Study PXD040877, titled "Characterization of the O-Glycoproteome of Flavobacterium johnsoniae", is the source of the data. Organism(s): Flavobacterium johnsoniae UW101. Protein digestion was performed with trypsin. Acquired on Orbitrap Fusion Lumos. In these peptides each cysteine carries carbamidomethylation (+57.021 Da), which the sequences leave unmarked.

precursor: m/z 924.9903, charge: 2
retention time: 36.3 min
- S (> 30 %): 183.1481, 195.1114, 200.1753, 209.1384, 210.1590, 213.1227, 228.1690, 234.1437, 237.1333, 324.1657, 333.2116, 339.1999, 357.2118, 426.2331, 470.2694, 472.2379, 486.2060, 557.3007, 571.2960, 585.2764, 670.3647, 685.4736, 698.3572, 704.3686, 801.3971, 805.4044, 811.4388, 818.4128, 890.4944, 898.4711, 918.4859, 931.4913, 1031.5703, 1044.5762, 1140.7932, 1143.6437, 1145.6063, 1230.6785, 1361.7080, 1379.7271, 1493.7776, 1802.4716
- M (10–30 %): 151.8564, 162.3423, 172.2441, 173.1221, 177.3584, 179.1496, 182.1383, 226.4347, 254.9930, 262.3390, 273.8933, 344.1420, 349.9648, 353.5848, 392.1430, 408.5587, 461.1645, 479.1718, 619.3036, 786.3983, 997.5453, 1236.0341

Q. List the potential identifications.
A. KVEDFSVLLNFSHVSK
Conf.: 99%

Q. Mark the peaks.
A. a2 200.1753, HV-CO internal 209.1384, b2-H2O 210.1590, b2 228.1690, y2 234.1437, HV internal 237.1333, SHV internal 324.1657, y3 333.2116, b3-H2O 339.1999, VED internal 344.1420, b3 357.2118, EDF internal 392.1430, y4 470.2694, b4 472.2379, EDFS internal 479.1718, NFSH internal 486.2060, y5 557.3007, b5 619.3036, y6 704.3686, b7 805.4044, y7 818.4128, a8 890.4944, b8 918.4859, y8 931.4913, b9 1031.5703, y9 1044.5762, y10 1143.6437, b10 1145.6063, y11 1230.6785, b12-H2O 1361.7080

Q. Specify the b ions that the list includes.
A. b2, b3, b4, b5, b7, b8, b9 and b10.